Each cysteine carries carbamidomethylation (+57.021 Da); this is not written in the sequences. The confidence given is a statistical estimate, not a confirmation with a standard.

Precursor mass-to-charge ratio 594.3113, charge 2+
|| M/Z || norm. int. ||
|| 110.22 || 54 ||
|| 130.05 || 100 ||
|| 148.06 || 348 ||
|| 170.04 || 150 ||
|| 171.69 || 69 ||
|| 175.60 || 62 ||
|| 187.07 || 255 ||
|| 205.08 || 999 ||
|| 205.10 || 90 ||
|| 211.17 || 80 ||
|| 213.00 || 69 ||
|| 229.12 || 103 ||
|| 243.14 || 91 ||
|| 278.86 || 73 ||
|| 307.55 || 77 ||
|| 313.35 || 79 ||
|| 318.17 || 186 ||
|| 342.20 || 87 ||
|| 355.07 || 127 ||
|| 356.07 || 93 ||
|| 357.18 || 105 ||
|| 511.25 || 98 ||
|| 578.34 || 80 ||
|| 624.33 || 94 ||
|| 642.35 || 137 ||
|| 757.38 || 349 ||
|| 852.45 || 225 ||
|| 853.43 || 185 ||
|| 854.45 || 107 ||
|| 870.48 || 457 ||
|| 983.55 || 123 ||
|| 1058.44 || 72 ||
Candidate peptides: {"LENATLDLLGE": "99%"}
Modifications: none
Chemical formula: C51H86N12O20
Error: -0.1 ppm
Matched intensity: 75%
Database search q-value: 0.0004
Protein: Chaperonin GroEL (groEL2, A0A0D8FX83)
Location: 307-317
Taxon: Ferrimicrobium acidiphilum
Measured neutral mass: 1186.608 Da
Cleavage: one end was not made by the enzyme
Residues the ladder does not order: L1-E2, A4-L6
Assignments: {"130.05": "y1-H2O", "148.06": "y1", "187.07": "y2-H2O", "205.08": "y2", "229.12": "int LD", "243.14": "b2", "318.17": "y3", "342.20": "int LDL", "357.18": "b3", "511.25": "b5-H2O", "624.33": "b6-H2O", "642.35": "b6", "757.38": "b7", "852.45": "b8-H2O", "853.43": "b8-NH3", "870.48": "b8", "983.55": "b9"}

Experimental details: Sample species: Ferrimicrobium acidiphilum DSM 19497. The sample: strain: DSM 19497; material: cells. The proteins had been digested by trypsin. The measurements used Orbitrap Fusion as the mass spectrometer and HCD for fragmentation.